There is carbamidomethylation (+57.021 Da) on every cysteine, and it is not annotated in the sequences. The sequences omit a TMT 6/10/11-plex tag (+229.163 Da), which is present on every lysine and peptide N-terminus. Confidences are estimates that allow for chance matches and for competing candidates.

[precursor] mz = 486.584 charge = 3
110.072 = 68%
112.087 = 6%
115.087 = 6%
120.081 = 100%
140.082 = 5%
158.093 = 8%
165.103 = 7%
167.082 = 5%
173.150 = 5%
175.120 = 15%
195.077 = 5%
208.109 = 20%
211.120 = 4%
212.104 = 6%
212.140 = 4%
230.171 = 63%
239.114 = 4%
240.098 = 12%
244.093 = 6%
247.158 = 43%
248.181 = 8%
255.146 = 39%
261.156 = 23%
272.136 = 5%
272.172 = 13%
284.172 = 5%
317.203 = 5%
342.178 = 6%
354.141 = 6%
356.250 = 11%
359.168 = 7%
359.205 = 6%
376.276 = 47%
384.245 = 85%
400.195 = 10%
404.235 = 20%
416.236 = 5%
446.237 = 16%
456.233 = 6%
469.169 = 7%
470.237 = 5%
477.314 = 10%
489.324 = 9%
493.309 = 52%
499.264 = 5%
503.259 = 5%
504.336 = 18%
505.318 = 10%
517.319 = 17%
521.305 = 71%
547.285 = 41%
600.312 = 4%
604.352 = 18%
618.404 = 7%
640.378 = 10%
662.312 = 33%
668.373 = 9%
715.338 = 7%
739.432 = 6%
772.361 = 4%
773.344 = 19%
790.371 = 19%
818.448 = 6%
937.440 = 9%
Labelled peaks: 110.072 -> immonium H, 112.087 -> immonium R-NH3, 120.081 -> immonium F, 158.093 -> y1-NH3, 175.120 -> y1, 230.171 -> cleaved tag, 244.093 -> QN[+0.9840] internal, 255.146 -> y2-NH3, 261.156 -> b3++, 272.172 -> y2, 342.178 -> y3-NH3, 356.250 -> a2, 359.205 -> y3, 384.245 -> b2, 446.237 -> y4, 456.233 -> b6++, 493.309 -> a3, 521.305 -> b3, 547.285 -> y5, 640.378 -> a4, 662.312 -> y6, 668.373 -> b4, 772.361 -> y7-H2O, 773.344 -> y7-NH3, 790.371 -> y7, 937.440 -> y8
Suggested sequence: PGHFQN[+0.9840]TSSPR
Confidence in the match: confident, 99%
Elemental formula: C60[13C]4H97N18[15N]O20; Theoretical neutral mass: 1456.7262 Da; Intensity explained: 66%; Protein: Tumor necrosis factor receptor superfamily member 3 (Ltbr, P50284); Residues whose order the peaks leave open: P1-G2

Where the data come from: Source organism: Mus musculus. Recorded for this sample: strain: C57BL/6J; material: pancreatic islets.